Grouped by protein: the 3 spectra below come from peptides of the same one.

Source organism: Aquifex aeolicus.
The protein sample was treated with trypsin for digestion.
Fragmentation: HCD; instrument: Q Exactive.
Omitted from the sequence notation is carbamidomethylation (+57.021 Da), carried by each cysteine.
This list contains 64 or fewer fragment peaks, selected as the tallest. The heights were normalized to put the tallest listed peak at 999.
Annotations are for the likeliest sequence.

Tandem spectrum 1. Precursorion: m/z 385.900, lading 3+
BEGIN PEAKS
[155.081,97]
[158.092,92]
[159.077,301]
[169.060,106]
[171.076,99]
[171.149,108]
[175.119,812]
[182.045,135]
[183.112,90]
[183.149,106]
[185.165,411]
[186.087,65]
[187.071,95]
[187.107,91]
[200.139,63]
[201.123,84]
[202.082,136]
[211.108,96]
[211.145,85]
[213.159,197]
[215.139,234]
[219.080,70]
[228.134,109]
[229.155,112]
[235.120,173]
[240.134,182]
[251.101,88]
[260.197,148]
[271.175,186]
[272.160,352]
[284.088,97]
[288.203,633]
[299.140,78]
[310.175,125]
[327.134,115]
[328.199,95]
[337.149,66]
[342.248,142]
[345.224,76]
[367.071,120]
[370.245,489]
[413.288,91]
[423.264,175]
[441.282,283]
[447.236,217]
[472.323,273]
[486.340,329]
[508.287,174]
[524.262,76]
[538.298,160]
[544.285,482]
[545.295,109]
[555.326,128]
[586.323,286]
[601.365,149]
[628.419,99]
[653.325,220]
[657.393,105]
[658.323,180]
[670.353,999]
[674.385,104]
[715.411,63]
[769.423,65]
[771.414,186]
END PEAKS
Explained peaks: {"158.092": "y1-NH3+", "175.119": "y1+", "185.165": "int. VI-CO", "186.087": "int. AN", "213.159": "int. VI", "240.134": "b3-NH3+", "271.175": "y2-NH3+", "288.203": "y2+", "342.248": "a4+", "370.245": "b4+", "413.288": "a5+", "441.282": "b5+", "486.340": "y4+", "538.298": "b6-NH3+", "555.326": "b6+", "601.365": "y5+", "653.325": "b7-NH3+", "670.353": "b7+", "715.411": "y6+", "769.423": "b8+"}
Suggested sequence: KGAIANDVVIR
Assignment confidence: 99%

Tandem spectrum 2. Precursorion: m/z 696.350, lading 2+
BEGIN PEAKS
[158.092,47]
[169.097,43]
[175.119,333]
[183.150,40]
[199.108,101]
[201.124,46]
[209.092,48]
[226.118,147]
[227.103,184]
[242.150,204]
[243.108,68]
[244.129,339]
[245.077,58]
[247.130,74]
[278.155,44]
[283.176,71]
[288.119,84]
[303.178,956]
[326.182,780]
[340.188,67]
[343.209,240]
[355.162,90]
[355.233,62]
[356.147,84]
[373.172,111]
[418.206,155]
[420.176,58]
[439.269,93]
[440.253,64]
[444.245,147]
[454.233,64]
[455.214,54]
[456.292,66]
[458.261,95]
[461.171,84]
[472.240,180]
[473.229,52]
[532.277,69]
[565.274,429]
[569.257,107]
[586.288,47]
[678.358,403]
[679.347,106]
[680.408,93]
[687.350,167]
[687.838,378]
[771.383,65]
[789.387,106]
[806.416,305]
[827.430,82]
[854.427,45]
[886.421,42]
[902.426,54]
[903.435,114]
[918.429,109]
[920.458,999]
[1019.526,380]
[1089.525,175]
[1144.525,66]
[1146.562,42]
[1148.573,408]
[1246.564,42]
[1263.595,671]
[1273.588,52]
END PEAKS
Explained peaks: {"158.092": "y1-NH3+", "175.119": "y1+", "226.118": "b2-H2O+", "227.103": "b2-NH3+", "242.150": "int. QL", "243.108": "int. NQ", "244.129": "b2+", "245.077": "int. DE", "303.178": "y3+", "355.162": "b3-H2O+", "356.147": "b3-NH3+", "373.172": "b3+", "418.206": "y4+", "444.245": "a4+", "454.233": "b4-H2O+", "455.214": "b4-NH3+", "472.240": "b4+", "565.274": "y5+", "569.257": "b5-NH3+", "586.288": "b5+", "678.358": "y6+", "687.350": "parent-H2O++", "687.838": "parent-NH3++", "789.387": "y7-NH3+", "806.416": "y7+", "827.430": "b7+", "903.435": "y8-NH3+", "920.458": "y8+", "1019.526": "y9+", "1089.525": "b9+", "1148.573": "y10+", "1246.564": "y11-NH3+", "1263.595": "y11+"}
Suggested sequence: KDEVNQLFDGAR
Assignment confidence: 99%

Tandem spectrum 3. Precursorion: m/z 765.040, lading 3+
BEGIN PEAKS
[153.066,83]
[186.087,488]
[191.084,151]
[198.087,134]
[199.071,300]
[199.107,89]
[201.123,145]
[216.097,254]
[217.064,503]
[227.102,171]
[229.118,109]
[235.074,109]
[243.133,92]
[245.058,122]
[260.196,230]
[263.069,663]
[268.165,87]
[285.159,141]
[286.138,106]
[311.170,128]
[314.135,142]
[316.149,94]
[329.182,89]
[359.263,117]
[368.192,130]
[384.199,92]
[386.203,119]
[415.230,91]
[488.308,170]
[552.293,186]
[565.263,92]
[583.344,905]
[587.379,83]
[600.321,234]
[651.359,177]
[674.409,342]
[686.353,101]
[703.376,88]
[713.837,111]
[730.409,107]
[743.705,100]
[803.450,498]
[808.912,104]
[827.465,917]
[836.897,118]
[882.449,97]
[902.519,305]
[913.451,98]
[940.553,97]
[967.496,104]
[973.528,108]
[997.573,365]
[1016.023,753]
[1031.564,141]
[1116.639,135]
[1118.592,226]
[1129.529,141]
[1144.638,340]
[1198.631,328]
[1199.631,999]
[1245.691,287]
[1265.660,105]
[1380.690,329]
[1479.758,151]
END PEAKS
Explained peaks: {"199.071": "b2-CH4SO+", "235.074": "a2+", "245.058": "b2-H2O+", "260.196": "y2+", "263.069": "b2+", "268.165": "int. PGI", "316.149": "int. SEV", "359.263": "y3+", "415.230": "int. PGIF", "488.308": "y4+", "552.293": "int. PGIFH", "587.379": "y5+", "651.359": "int. PGIFHV", "674.409": "y6+", "743.705": "parent-CH4SO+++", "803.450": "y7+", "808.912": "y14++", "882.449": "y15++", "902.519": "y8+", "967.496": "y17++", "1016.023": "y18++", "1031.564": "y9+", "1118.592": "y10+", "1265.660": "y11+", "1380.690": "y12+", "1479.758": "y13+"}
Suggested sequence: M[+15.9949]DPGIFHVDFSEVESVEVIK
Assignment confidence: 99%
Probable second peptide in the scan: ANVTFGLPFPPEIK, 2+, precursor 765.42. Ions: b2+ 186.087, b4+ 386.203, y5+ 583.344, b7+ 703.376, y6+ 730.409, y7+ 827.465, y8+ 940.553, y9+ 997.573, y10+ 1144.638, y11+ 1245.691

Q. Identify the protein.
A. Outer membrane protein c (oprC, O66812).

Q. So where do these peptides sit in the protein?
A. KGAIANDVVIR (62-72), KDEVNQLFDGAR (76-87), MDPGIFHVDFSEVESVEVIK (96-115).

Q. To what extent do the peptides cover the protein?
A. Residues covered: 43; residues in the protein: 680; coverage: 6%.